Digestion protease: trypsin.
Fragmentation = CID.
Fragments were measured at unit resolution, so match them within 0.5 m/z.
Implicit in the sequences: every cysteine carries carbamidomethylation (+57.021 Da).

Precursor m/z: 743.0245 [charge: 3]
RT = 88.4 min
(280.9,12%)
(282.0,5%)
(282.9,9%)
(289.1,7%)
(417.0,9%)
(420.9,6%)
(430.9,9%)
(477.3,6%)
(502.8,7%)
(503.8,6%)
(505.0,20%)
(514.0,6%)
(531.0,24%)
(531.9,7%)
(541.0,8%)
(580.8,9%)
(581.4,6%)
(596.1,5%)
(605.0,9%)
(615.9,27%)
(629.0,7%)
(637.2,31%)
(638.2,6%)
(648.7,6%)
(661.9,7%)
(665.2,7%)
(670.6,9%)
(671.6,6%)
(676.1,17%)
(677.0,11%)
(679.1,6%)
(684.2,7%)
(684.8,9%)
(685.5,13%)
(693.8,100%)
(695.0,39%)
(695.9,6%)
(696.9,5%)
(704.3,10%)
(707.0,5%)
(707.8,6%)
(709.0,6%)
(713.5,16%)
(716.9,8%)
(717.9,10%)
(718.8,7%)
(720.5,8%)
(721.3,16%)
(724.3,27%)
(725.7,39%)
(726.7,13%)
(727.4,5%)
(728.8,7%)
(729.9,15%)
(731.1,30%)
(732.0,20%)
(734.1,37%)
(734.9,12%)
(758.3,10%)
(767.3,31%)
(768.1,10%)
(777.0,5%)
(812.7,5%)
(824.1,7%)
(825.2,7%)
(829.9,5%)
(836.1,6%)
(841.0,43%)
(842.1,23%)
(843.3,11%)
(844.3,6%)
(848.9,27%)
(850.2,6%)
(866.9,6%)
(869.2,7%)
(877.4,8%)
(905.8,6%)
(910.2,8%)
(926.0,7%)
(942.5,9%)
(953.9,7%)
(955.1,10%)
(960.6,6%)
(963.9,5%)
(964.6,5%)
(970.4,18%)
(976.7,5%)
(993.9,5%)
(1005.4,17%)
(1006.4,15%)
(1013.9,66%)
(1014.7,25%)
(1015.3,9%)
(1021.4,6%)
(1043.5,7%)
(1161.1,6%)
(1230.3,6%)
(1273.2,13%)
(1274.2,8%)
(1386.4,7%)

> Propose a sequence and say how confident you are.
1. SITGDWNEWALLFYNQNR | 99%

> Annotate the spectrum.
693.8 → b12²⁺ or y5
1013.9 → y16²⁺
841.0 → y6
767.3 → b13²⁺
637.2 → b11²⁺
848.9 → b14²⁺
531.0 → y4
842.1 → y6 iso1
676.1 → y5-H2O
1273.2 → b11
758.3 → b13-H2O²⁺
580.8 → b10²⁺
417.0 → y3
684.8 → b12-H2O²⁺
877.4 → y13²⁺
1274.2 → b11 iso1
1386.4 → b12
824.1 → y6-NH3
531.9 → y4 iso1
905.8 → b15²⁺
727.4 → y11²⁺

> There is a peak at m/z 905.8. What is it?
m/z 905.8 = b15²⁺; the first 15 residues (SITGDWNEWALLFYN), charge 2+.

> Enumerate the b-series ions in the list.
b10, b11, b12, b13, b14 and b15.

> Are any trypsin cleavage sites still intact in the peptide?
Zero missed sites.